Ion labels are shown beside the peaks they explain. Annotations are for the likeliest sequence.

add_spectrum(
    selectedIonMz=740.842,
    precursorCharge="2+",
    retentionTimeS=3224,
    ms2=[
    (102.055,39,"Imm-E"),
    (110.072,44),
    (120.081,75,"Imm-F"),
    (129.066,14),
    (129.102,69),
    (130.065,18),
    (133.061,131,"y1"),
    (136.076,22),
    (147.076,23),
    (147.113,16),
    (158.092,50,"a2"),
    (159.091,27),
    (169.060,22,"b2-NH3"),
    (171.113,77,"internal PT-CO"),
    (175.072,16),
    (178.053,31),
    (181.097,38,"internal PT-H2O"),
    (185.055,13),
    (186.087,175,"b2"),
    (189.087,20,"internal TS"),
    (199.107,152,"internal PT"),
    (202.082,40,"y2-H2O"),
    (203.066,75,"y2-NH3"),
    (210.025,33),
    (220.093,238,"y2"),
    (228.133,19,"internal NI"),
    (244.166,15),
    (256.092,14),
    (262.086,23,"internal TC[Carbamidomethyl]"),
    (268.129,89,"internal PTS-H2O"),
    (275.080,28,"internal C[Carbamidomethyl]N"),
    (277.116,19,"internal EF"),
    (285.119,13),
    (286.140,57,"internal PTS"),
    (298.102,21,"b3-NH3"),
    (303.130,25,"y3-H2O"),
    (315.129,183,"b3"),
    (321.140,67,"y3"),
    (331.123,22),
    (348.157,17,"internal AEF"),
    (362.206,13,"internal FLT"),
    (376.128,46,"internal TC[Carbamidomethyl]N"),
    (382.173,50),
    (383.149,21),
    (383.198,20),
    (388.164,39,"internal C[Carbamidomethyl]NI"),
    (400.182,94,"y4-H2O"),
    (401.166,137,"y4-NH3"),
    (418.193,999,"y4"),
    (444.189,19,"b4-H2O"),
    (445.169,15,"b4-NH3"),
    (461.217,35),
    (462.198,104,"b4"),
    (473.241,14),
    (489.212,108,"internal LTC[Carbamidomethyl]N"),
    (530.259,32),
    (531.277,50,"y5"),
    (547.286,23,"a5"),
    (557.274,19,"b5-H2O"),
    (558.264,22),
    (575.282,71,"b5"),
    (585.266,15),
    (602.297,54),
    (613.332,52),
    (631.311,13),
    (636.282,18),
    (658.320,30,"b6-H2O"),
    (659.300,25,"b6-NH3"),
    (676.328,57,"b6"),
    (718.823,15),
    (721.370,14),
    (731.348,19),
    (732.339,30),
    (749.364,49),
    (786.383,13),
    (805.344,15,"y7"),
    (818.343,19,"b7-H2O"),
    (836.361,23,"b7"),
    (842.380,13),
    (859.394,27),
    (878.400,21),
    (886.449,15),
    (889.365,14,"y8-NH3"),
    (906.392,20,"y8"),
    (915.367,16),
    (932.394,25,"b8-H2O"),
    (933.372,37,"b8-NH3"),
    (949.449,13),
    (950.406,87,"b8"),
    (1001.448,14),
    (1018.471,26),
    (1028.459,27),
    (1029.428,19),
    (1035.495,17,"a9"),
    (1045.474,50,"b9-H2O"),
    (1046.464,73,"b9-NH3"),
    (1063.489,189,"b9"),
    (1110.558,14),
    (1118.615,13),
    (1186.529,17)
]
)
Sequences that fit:
1. NAEFLTC[Carbamidomethyl]NIPTSN	99%
Mods: carbamidomethylation on C7
Chemical formula: C62H97N17O23S
Monoisotopic mass: 1479.6664 Da
Cleavages seen: 11 of 12
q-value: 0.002
Species: Homo sapiens
Measured neutral mass: 1479.669 Da
Specificity: one end was not made by the enzyme

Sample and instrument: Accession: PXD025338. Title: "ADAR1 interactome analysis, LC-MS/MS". The sample was obtained from Homo sapiens. Recorded for this sample: strain: HEK-293T; material: cells. Digestion protease: trypsin. Fragmentation: HCD; instrument: Q Exactive.